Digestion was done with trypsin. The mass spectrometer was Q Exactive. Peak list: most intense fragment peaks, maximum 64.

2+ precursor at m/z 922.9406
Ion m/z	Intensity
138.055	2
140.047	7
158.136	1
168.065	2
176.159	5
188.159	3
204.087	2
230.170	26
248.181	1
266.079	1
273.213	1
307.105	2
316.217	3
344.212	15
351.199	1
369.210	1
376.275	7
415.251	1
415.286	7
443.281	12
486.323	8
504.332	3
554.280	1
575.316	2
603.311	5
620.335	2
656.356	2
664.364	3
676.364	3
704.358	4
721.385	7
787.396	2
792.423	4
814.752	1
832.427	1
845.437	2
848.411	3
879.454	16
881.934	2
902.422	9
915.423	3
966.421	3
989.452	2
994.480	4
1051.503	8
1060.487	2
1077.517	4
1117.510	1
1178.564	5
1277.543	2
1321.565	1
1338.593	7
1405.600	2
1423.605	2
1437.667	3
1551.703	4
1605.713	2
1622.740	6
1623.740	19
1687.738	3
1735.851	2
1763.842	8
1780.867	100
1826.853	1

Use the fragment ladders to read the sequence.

Neutral mass 1843.867 Da (precursor m/z 922.9406, 2+).

y ladder, starting at 19.018 for water plus a proton, read from the C-terminus:
y1 376.275: +357.257 = K(+229.16)
y2 504.332: +128.057 = Q
y3 664.364: +160.032 = C(+57.02)
y4 721.385: +57.021 = G
y5 792.423: +71.038 = A
y6 879.454: +87.031 = S
y7 994.480: +115.026 = D
What remains between the final y ion and the whole peptide (MH+)? 850.39 = an unresolved gap

Starting from a proton (1.007), the b series reads from the N-terminus:
b1 344.212: +343.205 = N with the terminal +229.16
b2 443.281: +99.069 = V
b3 603.311: +160.030 = C(+57.02)
b4 704.358: +101.047 = T
b6 966.421: +262.063 = a gap that may be D + M(+15.99), or M + M (this step gives no order)

Given the precursor mass, the b ion at 704.358 and the y ion at 994.480 break bonds that are 147.04 apart: M(+15.99)

The peptide in the match is (+229.16)-NVC(+57.02)TM(+15.99)DSAGC(+57.02)QK(+229.16), at 1843.863 Da by calculation.

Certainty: 99%
Interpreted peaks:
376.275: y1
504.332: y2
664.364: y3
721.385: y4
792.423: y5
879.454: y6
994.480: y7
344.212: b1
443.281: b2
603.311: b3
704.358: b4
966.421: b6
486.323: y2-H2O
1077.517: y8-CH4SO
1178.564: y9-CH4SO
1338.593: y10-CH4SO
1437.667: y11-CH4SO
787.396: b5-CH4SO
902.422: b6-CH4SO
989.452: b7-CH4SO
1060.487: b8-CH4SO
1117.510: b9-CH4SO
1277.543: b10-CH4SO
1405.600: b11-CH4SO
316.217: a1
415.286: a2
575.316: a3
676.364: a4
230.170: whole tag